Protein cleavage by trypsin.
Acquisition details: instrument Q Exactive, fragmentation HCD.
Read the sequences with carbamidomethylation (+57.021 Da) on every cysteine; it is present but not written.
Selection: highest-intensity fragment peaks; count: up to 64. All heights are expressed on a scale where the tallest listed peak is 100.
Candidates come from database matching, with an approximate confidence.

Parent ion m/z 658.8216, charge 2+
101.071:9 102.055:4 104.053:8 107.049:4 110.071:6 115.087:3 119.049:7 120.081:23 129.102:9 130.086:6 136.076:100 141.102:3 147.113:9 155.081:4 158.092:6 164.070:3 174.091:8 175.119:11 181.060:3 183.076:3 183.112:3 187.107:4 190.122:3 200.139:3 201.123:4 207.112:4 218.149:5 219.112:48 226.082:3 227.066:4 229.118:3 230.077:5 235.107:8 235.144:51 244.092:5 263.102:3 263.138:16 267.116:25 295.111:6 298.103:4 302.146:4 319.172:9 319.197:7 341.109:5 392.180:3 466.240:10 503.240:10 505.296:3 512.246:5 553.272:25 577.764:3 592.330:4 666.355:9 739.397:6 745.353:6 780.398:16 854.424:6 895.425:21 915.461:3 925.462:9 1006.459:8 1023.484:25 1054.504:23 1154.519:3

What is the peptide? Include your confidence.
YVEADFSSVTAK (near certain)

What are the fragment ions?
147.113 is y(1) +K, 218.149 is y(2) +A, 319.197 is y(3) +T, 505.296 is y(5) +SV, 592.330 is y(6) +S, 739.397 is y(7) +F, 854.424 is y(8) +D, 925.462 is y(9) +A, 1054.504 is y(10) +E, 263.138 is b(2) +YV, 392.180 is b(3) +E, 129.102 is y(1)-H2O, 130.086 is y(1)-NH3, 200.139 is y(2)-H2O, 201.123 is y(2)-NH3, 235.144 is a(2), 187.107 is internal-SV, 207.112 is internal-FS-CO, 229.118 is internal-VE, 235.107 is internal-FS, 263.102 is internal-DF, 102.055 is immonium E, 120.081 is immonium F, 136.076 is immonium Y
Another precursor seems to contribute: YMQDNLSFGSR (2+), giving 175.119 is y(1), 295.111 is b(2), 319.172 is y(3), 466.240 is y(4), 553.272 is y(5), 666.355 is y(6), 780.398 is y(7), 895.425 is y(8), 1023.484 is y(9), 1154.519 is y(10)